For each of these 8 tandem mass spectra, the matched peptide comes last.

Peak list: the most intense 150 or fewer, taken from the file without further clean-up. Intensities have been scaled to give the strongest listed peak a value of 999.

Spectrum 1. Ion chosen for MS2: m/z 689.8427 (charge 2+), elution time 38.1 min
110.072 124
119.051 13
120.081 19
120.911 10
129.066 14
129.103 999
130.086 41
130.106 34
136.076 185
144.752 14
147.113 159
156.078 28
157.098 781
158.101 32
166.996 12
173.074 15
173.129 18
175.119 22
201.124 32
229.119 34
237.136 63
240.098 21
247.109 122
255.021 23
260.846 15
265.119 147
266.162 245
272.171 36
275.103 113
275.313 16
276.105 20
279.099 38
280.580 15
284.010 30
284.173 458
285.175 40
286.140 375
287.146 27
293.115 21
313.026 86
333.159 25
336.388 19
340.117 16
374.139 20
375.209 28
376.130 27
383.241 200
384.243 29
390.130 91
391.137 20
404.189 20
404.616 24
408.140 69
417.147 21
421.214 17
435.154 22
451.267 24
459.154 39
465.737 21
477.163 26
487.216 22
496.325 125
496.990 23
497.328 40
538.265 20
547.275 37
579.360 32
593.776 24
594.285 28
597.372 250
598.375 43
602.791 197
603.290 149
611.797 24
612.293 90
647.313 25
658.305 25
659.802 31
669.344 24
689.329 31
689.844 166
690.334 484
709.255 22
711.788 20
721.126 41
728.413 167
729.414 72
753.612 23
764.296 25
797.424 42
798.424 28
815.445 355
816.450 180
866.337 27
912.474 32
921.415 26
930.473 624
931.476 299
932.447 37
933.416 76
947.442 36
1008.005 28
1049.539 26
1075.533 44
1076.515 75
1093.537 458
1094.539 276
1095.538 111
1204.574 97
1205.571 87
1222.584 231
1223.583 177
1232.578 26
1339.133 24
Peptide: GVEYDSMTLVHK [secure, 99%]
Mods: none
Calculated mass: 1377.6599 Da
Mass error: +8.0 ppm
Residues whose order the peaks leave open: G1-V2
Peak identities: Imm-H 110.07 | a(2) 129.10 | y(1)-NH3 130.09 | a(2) isotope 130.11 | Imm-Y 136.08 | y(1) 147.11 | b(2) 157.10 | b(2) isotope 158.10 | VE-CO internal 201.12 | VE internal 229.12 | VH internal 237.14 | EY-CO internal 265.12 | y(2)-H2O 266.16 | EY-H2O internal 275.10 | EY-H2O internal isotope 276.11 | YD internal 279.10 | y(2) 284.17 | y(2) isotope 285.18 | b(3) 286.14 | b(3) isotope 287.15 | EY internal 293.12 | y(3) 383.24 | y(3) isotope 384.24 | EYD-H2O internal 390.13 | EYD-H2O internal isotope 391.14 | EYD internal 408.14 | DSMT internal 435.15 | TLVH internal 451.27 | y(8)^2 465.74 | y(4) 496.33 | y(4) isotope 497.33 | y(9)-H2O^2 538.27 | y(9)^2 547.28 | y(5)-H2O 579.36 | y(5) 597.37 | y(5) isotope 598.38 | y(10)-H2O^2 602.79 | y(10)-H2O^2 isotope 603.29 | y(10)^2 611.80 | y(6) 728.41 | y(6) isotope 729.41 | b(7)-H2O 764.30 | y(7) 815.45 | y(7) isotope 816.45 | y(8) 930.47 | y(8) isotope 931.48 | y(9)-H2O 1075.53 | y(9)-NH3 1076.52 | y(9) 1093.54 | y(9) isotope 1094.54 | y(9) 2nd isotope 1095.54 | y(10)-H2O 1204.57 | y(10)-H2O isotope 1205.57 | y(10) 1222.58 | y(10) isotope 1223.58

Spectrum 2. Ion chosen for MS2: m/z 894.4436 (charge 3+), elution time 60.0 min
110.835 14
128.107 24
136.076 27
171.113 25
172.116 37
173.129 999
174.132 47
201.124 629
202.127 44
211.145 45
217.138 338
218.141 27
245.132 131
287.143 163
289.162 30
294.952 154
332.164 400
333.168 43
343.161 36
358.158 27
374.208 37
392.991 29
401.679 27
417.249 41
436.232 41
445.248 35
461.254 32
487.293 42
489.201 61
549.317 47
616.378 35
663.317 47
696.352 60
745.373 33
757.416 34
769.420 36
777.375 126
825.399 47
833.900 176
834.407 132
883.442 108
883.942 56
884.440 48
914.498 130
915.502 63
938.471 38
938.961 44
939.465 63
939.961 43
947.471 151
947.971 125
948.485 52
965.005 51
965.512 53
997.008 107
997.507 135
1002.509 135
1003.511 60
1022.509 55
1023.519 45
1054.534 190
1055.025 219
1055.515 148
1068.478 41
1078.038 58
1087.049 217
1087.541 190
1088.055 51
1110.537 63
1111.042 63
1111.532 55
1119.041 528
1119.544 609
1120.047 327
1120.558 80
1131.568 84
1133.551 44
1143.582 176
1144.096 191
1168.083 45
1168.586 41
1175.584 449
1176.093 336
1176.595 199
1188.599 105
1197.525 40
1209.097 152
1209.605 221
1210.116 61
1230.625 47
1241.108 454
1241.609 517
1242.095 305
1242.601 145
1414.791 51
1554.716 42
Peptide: SIMIEDVQVLLDKENEEM[Oxidation]LFNR [secure, 99%]
Mods: oxidation on M18
Calculated mass: 2680.3088 Da
Mass error: +0.1 ppm
Residues whose order the peaks leave open: S1-I2, L11-D12, N15-E16, N21-R22
Peak identities: a(2) 173.13 | a(2) isotope 174.13 | b(2) 201.12 | b(2) isotope 202.13 | IM-CO internal 217.14 | IM-CO internal isotope 218.14 | IM internal 245.13 | y(2) 289.16 | b(3) 332.16 | b(3) isotope 333.17 | DVQ internal 343.16 | y(3) 436.23 | b(4) 445.25 | MIED internal 489.20 | y(4) 549.32 | y(10)^2 663.32 | y(5) 696.35 | y(12)-CH4SO^2 745.37 | y(12)^2 777.38 | y(6) 825.40 | y(13)^2 833.90 | y(13)^2 isotope 834.41 | y(14)^2 883.44 | y(14)^2 isotope 883.94 | y(14)^2 2nd isotope 884.44 | y(15)-H2O^2 938.47 | y(15)-NH3^2 938.96 | y(15)-NH3^2 isotope 939.47 | y(15)-NH3^2 2nd isotope 939.96 | y(15)^2 947.47 | y(15)^2 isotope 947.97 | y(16)-CH4SO^2 965.01 | y(16)-CH4SO^2 isotope 965.51 | y(16)^2 997.01 | y(16)^2 isotope 997.51 | y(17)^2 1054.53 | y(8) 1068.48 | y(18)-CH4SO^2 1087.05 | y(18)-NH3^2 1110.54 | y(18)-NH3^2 isotope 1111.04 | y(18)^2 1119.04 | y(18)^2 isotope 1119.54 | y(18)^2 2nd isotope 1120.05 | y(18)^2 3rd isotope 1120.56 | y(19)-CH4SO^2 1143.58 | y(19)^2 1175.58 | y(19)^2 isotope 1176.09 | y(19)^2 2nd isotope 1176.60 | y(9) 1197.53 | y(20)^2 1241.11 | y(20)^2 isotope 1241.61

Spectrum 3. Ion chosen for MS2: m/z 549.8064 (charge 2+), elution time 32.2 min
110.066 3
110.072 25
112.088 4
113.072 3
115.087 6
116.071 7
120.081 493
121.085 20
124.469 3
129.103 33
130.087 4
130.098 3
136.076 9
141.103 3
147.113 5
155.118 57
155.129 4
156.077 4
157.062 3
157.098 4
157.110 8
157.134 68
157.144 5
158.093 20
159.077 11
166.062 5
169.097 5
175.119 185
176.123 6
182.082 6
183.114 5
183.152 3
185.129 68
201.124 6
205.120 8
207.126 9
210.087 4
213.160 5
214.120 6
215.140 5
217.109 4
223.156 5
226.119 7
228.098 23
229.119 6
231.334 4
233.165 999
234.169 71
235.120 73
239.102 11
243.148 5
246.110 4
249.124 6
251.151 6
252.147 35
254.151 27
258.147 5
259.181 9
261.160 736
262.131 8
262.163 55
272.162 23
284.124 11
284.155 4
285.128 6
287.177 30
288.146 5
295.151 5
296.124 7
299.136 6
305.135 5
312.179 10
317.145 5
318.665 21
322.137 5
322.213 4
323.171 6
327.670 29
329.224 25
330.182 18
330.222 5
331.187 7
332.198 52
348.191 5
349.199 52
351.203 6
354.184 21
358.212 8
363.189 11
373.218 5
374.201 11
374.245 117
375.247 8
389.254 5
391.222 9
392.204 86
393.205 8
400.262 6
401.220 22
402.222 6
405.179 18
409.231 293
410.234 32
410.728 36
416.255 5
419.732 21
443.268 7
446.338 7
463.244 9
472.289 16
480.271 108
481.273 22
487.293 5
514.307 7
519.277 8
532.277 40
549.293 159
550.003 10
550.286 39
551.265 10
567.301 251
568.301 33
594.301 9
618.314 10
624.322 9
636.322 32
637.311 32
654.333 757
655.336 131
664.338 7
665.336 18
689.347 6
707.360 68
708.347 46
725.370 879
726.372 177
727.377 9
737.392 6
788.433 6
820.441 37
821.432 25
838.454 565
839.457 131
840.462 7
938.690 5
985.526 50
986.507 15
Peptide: LFLASSAPHR [secure, 99%]
Mods: none
Calculated mass: 1097.5982 Da
Mass error: +0.1 ppm
Residues whose order the peaks leave open: none
Peak identities: Imm-H 110.07 | Imm-R-NH3 112.09 | Imm-F 120.08 | Imm-F isotope 121.09 | AP-CO internal 141.10 | y(1)-H2O 157.11 | LA-CO internal 157.13 | y(1)-NH3 158.09 | AS internal 159.08 | AP internal 169.10 | y(1) 175.12 | y(1) isotope 176.12 | LA internal 185.13 | PH-CO internal 207.13 | ASS-H2O internal 228.10 | a(2) 233.17 | a(2) isotope 234.17 | PH internal 235.12 | b(2)-H2O 243.15 | ASS internal 246.11 | LAS-H2O internal 254.15 | b(2) 261.16 | b(2) isotope 262.16 | LAS internal 272.16 | y(5)^2 284.16 | y(2)-NH3 295.15 | y(2) 312.18 | ASSA internal 317.15 | y(6)-H2O^2 318.67 | y(6)^2 327.67 | FLA internal 332.20 | y(7)-H2O^2 354.18 | y(7)^2 363.19 | b(3) 374.25 | b(3) isotope 375.25 | y(3)-H2O 391.22 | y(3)-NH3 392.20 | y(3)-NH3 isotope 393.21 | y(3) 409.23 | y(3) isotope 410.23 | y(8)-H2O^2 410.73 | y(8)^2 419.73 | y(4)-NH3 463.24 | y(4) 480.27 | y(4) isotope 481.27 | b(5)-H2O 514.31 | y(5) 567.30 | y(5) isotope 568.30 | y(6)-H2O 636.32 | y(6)-NH3 637.31 | y(6) 654.33 | y(6) isotope 655.34 | y(7)-H2O 707.36 | y(7)-NH3 708.35 | y(7) 725.37 | y(7) isotope 726.37 | y(7) 2nd isotope 727.38 | y(8)-H2O 820.44 | y(8)-NH3 821.43 | y(8) 838.45 | y(8) isotope 839.46 | y(8) 2nd isotope 840.46 | y(9) 985.53

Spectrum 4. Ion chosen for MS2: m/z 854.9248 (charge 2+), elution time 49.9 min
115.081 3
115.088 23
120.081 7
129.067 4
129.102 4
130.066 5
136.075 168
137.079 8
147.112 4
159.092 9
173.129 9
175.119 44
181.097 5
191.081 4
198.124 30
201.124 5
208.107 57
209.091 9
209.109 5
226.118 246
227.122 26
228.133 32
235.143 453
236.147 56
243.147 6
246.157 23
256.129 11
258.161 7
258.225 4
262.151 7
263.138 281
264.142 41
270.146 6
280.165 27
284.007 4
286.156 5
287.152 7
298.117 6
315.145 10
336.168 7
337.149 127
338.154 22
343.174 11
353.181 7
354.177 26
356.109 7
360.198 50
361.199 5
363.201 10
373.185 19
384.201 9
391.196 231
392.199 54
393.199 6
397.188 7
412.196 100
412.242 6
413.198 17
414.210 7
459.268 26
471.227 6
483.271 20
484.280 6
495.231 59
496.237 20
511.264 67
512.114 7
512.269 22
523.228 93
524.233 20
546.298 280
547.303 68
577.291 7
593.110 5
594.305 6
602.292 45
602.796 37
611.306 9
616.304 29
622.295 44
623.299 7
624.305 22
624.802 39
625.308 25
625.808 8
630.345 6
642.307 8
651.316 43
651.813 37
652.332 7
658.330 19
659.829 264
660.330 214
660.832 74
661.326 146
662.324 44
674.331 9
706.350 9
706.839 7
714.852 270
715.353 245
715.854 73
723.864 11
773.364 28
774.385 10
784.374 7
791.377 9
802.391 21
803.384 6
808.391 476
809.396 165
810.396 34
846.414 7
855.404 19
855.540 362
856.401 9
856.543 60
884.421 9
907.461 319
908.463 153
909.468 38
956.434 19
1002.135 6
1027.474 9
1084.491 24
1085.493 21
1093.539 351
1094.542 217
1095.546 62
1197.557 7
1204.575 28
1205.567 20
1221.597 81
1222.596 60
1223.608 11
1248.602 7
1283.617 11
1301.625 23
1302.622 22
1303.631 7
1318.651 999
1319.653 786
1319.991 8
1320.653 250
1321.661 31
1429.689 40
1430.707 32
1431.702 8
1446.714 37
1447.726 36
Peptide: YVQPQWVFDSVNAR [secure, 99%]
Mods: none
Calculated mass: 1707.8369 Da
Mass error: -1.1 ppm
Residues whose order the peaks leave open: Y1-V2
Peak identities: Imm-F 120.08 | Imm-Y 136.08 | Imm-Y isotope 137.08 | Imm-W 159.09 | y(1) 175.12 | QP-CO internal 198.12 | QP internal 226.12 | QP internal isotope 227.12 | VQ internal 228.13 | a(2) 235.14 | a(2) isotope 236.15 | y(2) 246.16 | WV-CO internal 258.16 | b(2) 263.14 | b(2) isotope 264.14 | WV internal 286.16 | QW-CO internal 287.15 | QW internal 315.15 | y(3)-NH3 343.17 | QPQ internal 354.18 | y(3) 360.20 | y(3) isotope 361.20 | a(3) 363.20 | b(3)-H2O 373.19 | b(3) 391.20 | b(3) isotope 392.20 | b(3) 2nd isotope 393.20 | PQW internal 412.20 | PQW internal isotope 413.20 | QWV internal 414.21 | y(4) 459.27 | b(4)-NH3 471.23 | PQWV internal 511.26 | PQWV internal isotope 512.27 | y(5) 546.30 | y(5) isotope 547.30 | y(10)-H2O^2 602.29 | y(10)-H2O^2 isotope 602.80 | y(10)^2 611.31 | b(5) 616.30 | y(11)-NH3^2 651.32 | y(11)-NH3^2 isotope 651.81 | PQWVF internal 658.33 | y(11)^2 659.83 | y(11)^2 isotope 660.33 | y(11)^2 2nd isotope 660.83 | y(6) 661.33 | y(6) isotope 662.32 | y(12)-H2O^2 714.85 | y(12)-H2O^2 isotope 715.35 | y(12)-H2O^2 2nd isotope 715.85 | y(12)^2 723.86 | PQWVFD internal 773.36 | b(6)-H2O 784.37 | b(6) 802.39 | y(7) 808.39 | y(7) isotope 809.40 | y(7) 2nd isotope 810.40 | prec-NH3^2 846.41 | b(7)-NH3 884.42 | y(8) 907.46 | y(8) isotope 908.46 | y(8) 2nd isotope 909.47 | y(9) 1093.54 | y(9) isotope 1094.54 | y(9) 2nd isotope 1095.55 | y(10)-NH3 1204.58 | y(10) 1221.60 | y(10) isotope 1222.60 | y(10) 2nd isotope 1223.61 | y(11)-NH3 1301.63 | y(11)-NH3 isotope 1302.62 | y(11)-NH3 2nd isotope 1303.63 | y(11) 1318.65 | y(11) isotope 1319.65 | y(11) 2nd isotope 1320.65 | y(11) 3rd isotope 1321.66 | y(12)-NH3 1429.69 | y(12) 1446.71 | y(12) isotope 1447.73

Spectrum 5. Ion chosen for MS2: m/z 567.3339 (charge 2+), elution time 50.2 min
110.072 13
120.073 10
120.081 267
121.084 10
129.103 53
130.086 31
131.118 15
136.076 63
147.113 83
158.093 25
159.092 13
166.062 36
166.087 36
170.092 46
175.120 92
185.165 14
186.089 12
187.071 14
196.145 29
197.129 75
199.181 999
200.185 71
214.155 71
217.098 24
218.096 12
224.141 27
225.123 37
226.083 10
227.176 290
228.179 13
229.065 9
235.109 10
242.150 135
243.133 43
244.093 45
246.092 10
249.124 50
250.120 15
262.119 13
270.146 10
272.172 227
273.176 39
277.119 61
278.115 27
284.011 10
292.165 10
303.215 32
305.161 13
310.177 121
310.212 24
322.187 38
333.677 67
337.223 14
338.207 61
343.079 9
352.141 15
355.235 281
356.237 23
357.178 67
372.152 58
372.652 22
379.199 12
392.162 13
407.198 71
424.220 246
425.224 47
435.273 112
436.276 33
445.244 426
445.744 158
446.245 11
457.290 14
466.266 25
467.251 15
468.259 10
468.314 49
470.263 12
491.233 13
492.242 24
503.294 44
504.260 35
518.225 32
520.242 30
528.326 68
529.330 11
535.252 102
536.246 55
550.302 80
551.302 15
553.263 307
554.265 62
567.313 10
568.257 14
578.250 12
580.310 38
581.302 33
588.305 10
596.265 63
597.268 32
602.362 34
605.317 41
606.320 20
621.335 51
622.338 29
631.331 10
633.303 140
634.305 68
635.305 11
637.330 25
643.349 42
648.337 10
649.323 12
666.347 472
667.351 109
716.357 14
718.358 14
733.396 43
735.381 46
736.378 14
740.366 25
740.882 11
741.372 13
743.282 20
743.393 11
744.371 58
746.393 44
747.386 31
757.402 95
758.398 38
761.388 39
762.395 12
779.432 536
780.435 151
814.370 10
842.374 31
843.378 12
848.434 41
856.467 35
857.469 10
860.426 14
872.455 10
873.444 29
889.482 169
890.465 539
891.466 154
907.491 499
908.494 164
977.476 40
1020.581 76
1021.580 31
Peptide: LIQLLENYK [secure, 99%]
Mods: none
Calculated mass: 1132.6492 Da
Mass error: +3.6 ppm
Residues whose order the peaks leave open: none
Peak identities: y(1)-H2O 129.10 | y(1)-NH3 130.09 | Imm-Y 136.08 | y(1) 147.11 | a(2) 199.18 | a(2) isotope 200.19 | IQ-CO internal 214.16 | LE-H2O internal 225.12 | EN-H2O internal 226.08 | b(2) 227.18 | b(2) isotope 228.18 | IQ internal 242.15 | LE internal 243.13 | EN internal 244.09 | NY-CO internal 250.12 | NY internal 278.12 | y(2)-H2O 292.17 | y(2) 310.18 | y(5)^2 333.68 | b(3)-H2O 337.22 | b(3)-NH3 338.21 | b(3) 355.24 | b(3) isotope 356.24 | LEN internal 357.18 | y(3)-NH3 407.20 | y(3) 424.22 | y(3) isotope 425.22 | y(7)-H2O^2 445.24 | y(7)-H2O^2 isotope 445.74 | y(7)-H2O^2 2nd isotope 446.25 | b(4) 468.31 | LLEN internal 470.26 | LENY internal 520.24 | y(4)-H2O 535.25 | y(4) 553.26 | y(4) isotope 554.27 | y(5)-H2O 648.34 | y(5)-NH3 649.32 | y(5) 666.35 | y(5) isotope 667.35 | y(6) 779.43 | y(6) isotope 780.44 | y(7)-H2O 889.48 | y(7)-NH3 890.47 | y(7)-NH3 isotope 891.47 | y(7) 907.49 | y(7) isotope 908.49 | y(8) 1020.58 | y(8) isotope 1021.58

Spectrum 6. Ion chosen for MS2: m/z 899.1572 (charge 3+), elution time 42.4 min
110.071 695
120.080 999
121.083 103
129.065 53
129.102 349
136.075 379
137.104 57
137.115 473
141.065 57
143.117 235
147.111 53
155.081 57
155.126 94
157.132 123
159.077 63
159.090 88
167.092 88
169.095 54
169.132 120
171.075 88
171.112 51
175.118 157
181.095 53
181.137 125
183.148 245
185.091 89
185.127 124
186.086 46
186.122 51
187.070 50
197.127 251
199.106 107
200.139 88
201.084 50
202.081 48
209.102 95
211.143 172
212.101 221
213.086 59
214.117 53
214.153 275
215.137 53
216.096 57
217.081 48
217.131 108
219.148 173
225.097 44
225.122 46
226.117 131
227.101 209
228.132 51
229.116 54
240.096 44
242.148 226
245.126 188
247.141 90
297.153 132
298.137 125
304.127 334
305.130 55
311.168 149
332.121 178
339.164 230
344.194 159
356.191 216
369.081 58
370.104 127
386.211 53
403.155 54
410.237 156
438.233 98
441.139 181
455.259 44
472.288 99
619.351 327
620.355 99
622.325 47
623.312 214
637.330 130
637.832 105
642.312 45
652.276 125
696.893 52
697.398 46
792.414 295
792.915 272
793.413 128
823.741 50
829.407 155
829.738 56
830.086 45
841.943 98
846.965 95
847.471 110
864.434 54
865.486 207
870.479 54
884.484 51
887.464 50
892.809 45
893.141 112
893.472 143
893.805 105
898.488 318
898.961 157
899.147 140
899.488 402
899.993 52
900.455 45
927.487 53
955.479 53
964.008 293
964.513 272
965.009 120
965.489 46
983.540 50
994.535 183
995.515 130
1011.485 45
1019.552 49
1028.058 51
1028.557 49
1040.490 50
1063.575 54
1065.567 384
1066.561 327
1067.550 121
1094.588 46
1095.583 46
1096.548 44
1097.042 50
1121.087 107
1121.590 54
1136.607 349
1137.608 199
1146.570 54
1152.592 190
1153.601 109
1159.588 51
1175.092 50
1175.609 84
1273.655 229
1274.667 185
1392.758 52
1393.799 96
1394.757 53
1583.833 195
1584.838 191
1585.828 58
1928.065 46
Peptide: KLNVN[Deamidated]AKPFVPNVHAAEFVPSFLR [probable, 85%]; else KLN[Deamidated]VNAKPFVPNVHAAEFVPSFLR [outside chance, 10%]
The site of the modification is ambiguous.
Mods: deamidation on N5
Calculated mass: 2694.4646 Da
Mass error: -5.5 ppm
Residues whose order the peaks leave open: K1-V4, P8-F9, P11-V13, F18-V19, P20-L23
Peak identities for the first candidate: Imm-H 110.07 | Imm-F 120.08 | Imm-F isotope 121.08 | y(1) 175.12 | b(4)-H2O^2 219.15 | VPN internal 311.17 | PFV internal 344.19 | VPNV internal 410.24 | KPFV internal 472.29 | y(5) 619.35 | y(5) isotope 620.36 | y(11)^2 637.33 | y(11)^2 isotope 637.83 | y(14)^2 792.41 | y(14)^2 isotope 792.92 | y(14)^2 2nd isotope 793.41 | y(15)^2 841.94 | y(7)-H2O 847.47 | y(7) 865.49 | y(17)^2 964.01 | y(17)^2 isotope 964.51 | y(17)^2 2nd isotope 965.01 | y(8) 994.54 | y(18)-NH3^2 1019.55 | y(18)^2 1028.06 | y(18)^2 isotope 1028.56 | y(19)^2 1063.58 | y(9) 1065.57 | y(9) isotope 1066.56 | y(20)^2 1121.09 | y(20)^2 isotope 1121.59 | y(10) 1136.61 | y(10) isotope 1137.61 | y(11) 1273.66 | y(11) isotope 1274.67 | y(14) 1583.83 | y(14) isotope 1584.84 | y(14) 2nd isotope 1585.83

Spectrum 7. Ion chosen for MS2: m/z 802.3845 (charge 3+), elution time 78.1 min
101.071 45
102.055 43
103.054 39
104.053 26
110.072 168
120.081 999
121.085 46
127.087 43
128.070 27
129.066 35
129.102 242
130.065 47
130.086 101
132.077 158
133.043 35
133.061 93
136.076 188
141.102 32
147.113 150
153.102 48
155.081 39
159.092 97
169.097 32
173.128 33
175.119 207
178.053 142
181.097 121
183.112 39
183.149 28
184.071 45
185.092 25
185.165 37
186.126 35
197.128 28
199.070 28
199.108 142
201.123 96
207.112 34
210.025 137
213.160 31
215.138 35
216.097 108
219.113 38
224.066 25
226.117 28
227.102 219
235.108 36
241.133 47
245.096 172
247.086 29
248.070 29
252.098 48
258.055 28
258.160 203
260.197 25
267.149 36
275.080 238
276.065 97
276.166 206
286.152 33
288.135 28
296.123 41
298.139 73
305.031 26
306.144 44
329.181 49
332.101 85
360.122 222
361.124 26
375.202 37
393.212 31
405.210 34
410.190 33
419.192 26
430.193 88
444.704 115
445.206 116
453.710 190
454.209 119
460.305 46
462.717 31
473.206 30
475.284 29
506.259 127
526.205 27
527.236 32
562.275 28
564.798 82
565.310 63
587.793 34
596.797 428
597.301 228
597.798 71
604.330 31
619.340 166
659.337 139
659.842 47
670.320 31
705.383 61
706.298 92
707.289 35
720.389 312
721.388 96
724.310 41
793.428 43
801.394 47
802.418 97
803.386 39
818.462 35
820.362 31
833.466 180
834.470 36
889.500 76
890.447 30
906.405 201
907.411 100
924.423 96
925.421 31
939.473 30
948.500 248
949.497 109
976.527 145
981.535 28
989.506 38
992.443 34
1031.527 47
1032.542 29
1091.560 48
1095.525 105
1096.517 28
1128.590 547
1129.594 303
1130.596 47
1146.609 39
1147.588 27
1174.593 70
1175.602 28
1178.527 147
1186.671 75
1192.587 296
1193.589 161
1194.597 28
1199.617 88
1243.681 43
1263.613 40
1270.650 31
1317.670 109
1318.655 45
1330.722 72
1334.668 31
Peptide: NC[Carbamidomethyl]GPPPTLSFAAPM[Oxidation]DITLTETR [secure, 99%]
Mods: carbamidomethylation on C2 and oxidation on M14
Calculated mass: 2404.1403 Da
Mass error: -3.6 ppm
Residues whose order the peaks leave open: N1-C2, P6-T7, L8-S9
Peak identities: Imm-E 102.06 | Imm-M 104.05 | Imm-F 120.08 | Imm-F isotope 121.09 | GP-CO internal 127.09 | Imm-C(cam) 133.04 | AP-CO internal 141.10 | GP internal 155.08 | AP internal 169.10 | LS-CO internal 173.13 | y(1) 175.12 | PT-H2O internal 181.10 | LS-H2O internal 183.11 | TL-H2O internal 197.13 | PT internal 199.11 | LS internal 201.12 | SF-CO internal 207.11 | TL internal 215.14 | FA internal 219.11 | SF internal 235.11 | PM[Oxidation] internal 245.10 | a(2) 247.09 | b(2)-NH3 258.06 | b(2) 275.08 | y(2) 276.17 | SFA-H2O internal 288.14 | SFA internal 306.14 | b(3) 332.10 | PM[Oxidation]D internal 360.12 | PM[Oxidation]D internal isotope 361.12 | PPPT internal 393.21 | y(3) 405.21 | PM[Oxidation]DI internal 473.21 | y(4) 506.26 | b(5) 526.21 | y(10)-CH4SO^2 564.80 | y(10)-H2O^2 587.79 | y(10)^2 596.80 | y(10)^2 isotope 597.30 | y(10)^2 2nd isotope 597.80 | y(5) 619.34 | b(7)-H2O 706.30 | b(7)-NH3 707.29 | y(6) 720.39 | y(6) isotope 721.39 | b(7) 724.31 | b(8)-NH3 820.36 | y(7) 833.47 | y(7) isotope 834.47 | b(9)-H2O 906.41 | b(9)-H2O isotope 907.41 | b(9) 924.42 | b(9) isotope 925.42 | y(8) 948.50 | y(8) isotope 949.50 | y(9) 1095.53 | y(10)-CH4SO 1128.59 | y(10)-CH4SO isotope 1129.59 | y(10)-CH4SO 2nd isotope 1130.60 | y(10) 1192.59 | y(10) isotope 1193.59 | y(10) 2nd isotope 1194.60 | y(11) 1263.61 | y(12) 1334.67

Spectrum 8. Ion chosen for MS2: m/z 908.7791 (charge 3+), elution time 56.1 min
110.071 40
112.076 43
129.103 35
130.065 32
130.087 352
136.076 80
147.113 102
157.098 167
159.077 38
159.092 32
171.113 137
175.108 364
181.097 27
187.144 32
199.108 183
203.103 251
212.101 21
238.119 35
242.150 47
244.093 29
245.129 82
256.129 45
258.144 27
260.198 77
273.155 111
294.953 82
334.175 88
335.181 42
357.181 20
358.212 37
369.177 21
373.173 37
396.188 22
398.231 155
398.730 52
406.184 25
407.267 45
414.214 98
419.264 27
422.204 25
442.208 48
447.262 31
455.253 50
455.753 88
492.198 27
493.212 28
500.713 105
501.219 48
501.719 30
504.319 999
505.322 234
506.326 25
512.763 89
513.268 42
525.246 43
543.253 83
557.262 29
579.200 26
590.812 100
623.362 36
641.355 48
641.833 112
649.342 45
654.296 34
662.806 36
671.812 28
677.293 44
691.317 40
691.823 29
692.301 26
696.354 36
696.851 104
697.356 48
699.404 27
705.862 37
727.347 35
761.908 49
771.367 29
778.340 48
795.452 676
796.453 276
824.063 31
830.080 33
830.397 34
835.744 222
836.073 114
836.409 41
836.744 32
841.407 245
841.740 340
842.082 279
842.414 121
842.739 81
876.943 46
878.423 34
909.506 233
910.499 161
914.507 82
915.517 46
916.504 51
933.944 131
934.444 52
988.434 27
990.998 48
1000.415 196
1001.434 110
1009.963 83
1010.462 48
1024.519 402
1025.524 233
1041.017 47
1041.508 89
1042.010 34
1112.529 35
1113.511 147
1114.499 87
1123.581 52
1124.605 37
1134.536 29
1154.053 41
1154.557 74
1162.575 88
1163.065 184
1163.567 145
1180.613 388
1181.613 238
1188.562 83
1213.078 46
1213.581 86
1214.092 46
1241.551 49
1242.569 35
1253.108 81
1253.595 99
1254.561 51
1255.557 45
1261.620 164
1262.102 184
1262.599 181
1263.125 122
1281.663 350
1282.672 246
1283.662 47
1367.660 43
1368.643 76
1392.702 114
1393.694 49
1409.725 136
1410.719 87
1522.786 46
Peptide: [Acetyl]-TPTGWTLDQC[Carbamidomethyl]IQTGVDNPGHPFIK [secure, 99%]
Mods: acetylation on the N-terminus and carbamidomethylation on C10
Calculated mass: 2723.3014 Da
Mass error: +5.2 ppm
Residues whose order the peaks leave open: T1-C10, P18-H20
Peak identities: Imm-H 110.07 | y(1)-H2O 129.10 | y(1)-NH3 130.09 | y(1) 147.11 | GV internal 157.10 | TG internal 159.08 | Imm-W 159.09 | PT-CO internal 171.11 | PT-H2O internal 181.10 | PT internal 199.11 | NP internal 212.10 | PTG-H2O internal 238.12 | IQ internal 242.15 | DQ internal 244.09 | PF internal 245.13 | PTG internal 256.13 | TGV internal 258.14 | y(2) 260.20 | PFI internal 358.21 | TGVD internal 373.17 | y(7)^2 398.23 | y(7)^2 isotope 398.73 | NPGH internal 406.18 | y(3) 407.27 | PTGW internal 442.21 | y(8)^2 455.25 | y(4) 504.32 | y(4) isotope 505.32 | y(4) 2nd isotope 506.33 | y(9)^2 512.76 | y(9)^2 isotope 513.27 | y(11)^2 590.81 | y(13)-H2O^2 696.35 | y(13)-NH3^2 696.85 | y(13)-NH3^2 isotope 697.36 | y(14)^2 761.91 | y(7) 795.45 | y(7) isotope 796.45 | y(9) 1024.52 | y(9) isotope 1025.52 | y(10) 1123.58 | y(20)-H2O^2 1154.56 | y(11) 1180.61 | y(11) isotope 1181.61 | y(12) 1281.66 | y(12) isotope 1282.67 | y(13)-NH3 1392.70 | y(13)-NH3 isotope 1393.69 | y(13) 1409.73 | y(13) isotope 1410.72

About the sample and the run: Sample from Homo sapiens. Ions fragmented via HCD.